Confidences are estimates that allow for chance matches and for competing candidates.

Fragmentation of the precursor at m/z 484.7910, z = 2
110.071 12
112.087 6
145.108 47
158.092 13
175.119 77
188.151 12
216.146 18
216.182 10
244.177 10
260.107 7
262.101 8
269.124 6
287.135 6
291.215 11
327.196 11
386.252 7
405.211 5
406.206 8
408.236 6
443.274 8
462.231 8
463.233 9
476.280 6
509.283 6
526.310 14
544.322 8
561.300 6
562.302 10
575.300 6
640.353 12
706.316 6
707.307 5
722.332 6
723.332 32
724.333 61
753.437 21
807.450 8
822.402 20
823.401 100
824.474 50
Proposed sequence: (itraq4)-ALNTHLR (high)
Modified residues: an iTRAQ 4-plex tag on the N-terminus | Chemical formula: C39[13C]3H73N14[15N]O11 | Bonds covered: 5 of 6 | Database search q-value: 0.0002 | Source protein: Probable D-lactate dehydrogenase, mitochondrial (Ldhd, Q7TNG8) | Taxon: Mus musculus
Annotated peaks: 175.119 -> y1 | 145.108 -> tag ion | 753.437 -> y6 | 216.146 -> b1 | 526.310 -> y4 | 158.092 -> y1-NH3 | 110.071 -> immonium H | 188.151 -> a1 | 640.353 -> y5 | 443.274 -> b3 | 544.322 -> b4 | 476.280 -> prec-NH3^2+ | 112.087 -> immonium R-NH3 | 408.236 -> y3-NH3 | 509.283 -> y4-NH3

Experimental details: This one is from Mus musculus. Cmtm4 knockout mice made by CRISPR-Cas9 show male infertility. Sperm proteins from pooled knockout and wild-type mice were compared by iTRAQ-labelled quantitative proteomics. Sample details: material: sperm; itraq mix: Cmtm4 knockout and wild type. Proteolysis: trypsin. Instrument of acquisition: Q Exactive.